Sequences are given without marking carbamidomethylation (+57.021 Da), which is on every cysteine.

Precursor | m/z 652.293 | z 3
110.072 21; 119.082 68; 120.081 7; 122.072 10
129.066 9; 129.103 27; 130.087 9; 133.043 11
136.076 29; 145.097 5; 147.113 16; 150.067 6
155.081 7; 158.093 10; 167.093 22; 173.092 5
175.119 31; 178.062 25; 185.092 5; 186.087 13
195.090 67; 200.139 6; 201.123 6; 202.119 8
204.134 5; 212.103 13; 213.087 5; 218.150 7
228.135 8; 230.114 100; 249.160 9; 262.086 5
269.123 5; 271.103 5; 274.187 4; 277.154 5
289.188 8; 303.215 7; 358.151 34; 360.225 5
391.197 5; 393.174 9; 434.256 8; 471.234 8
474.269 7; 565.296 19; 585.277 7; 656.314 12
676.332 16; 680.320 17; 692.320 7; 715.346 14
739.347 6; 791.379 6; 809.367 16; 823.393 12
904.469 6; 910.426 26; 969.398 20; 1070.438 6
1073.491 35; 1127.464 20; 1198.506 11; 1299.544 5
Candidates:
#1 GHYLNATAGTCEDMMKR [very high, 99%]
Share of listed intensity explained: 53%; Backbone bonds with an ion: 15 of 16; Source protein: Ribulose bisphosphate carboxylase large chain (rbcL, A0A0G2QXK2); Neutral mass: 1953.857 Da; Residues whose order the peaks leave open: G1-H2
Ions assigned: 175.119 is y(1)+, 303.215 is y(2)+, 434.256 is y(3)+, 565.296 is y(4)+, 680.320 is y(5)+, 809.367 is y(6)+, 969.398 is y(7)+, 1070.438 is y(8)+, 1127.464 is y(9)+, 1198.506 is y(10)+, 1299.544 is y(11)+, 195.090 is b(2)+, 358.151 is b(3)+, 471.234 is b(4)+, 585.277 is b(5)+, 656.314 is b(6)+, 158.093 is y(1)-NH3+, 739.347 is b(7)-H2O+, 167.093 is a(2)+, 212.103 is internal TAG-H2O, 230.114 is internal TAG, 391.197 is internal YLN, 110.072 is H immonium, 133.043 is C(cam) immonium, 136.076 is Y immonium

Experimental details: Proteins were cut into peptides with trypsin. The experiment used Q Exactive as its mass spectrometer.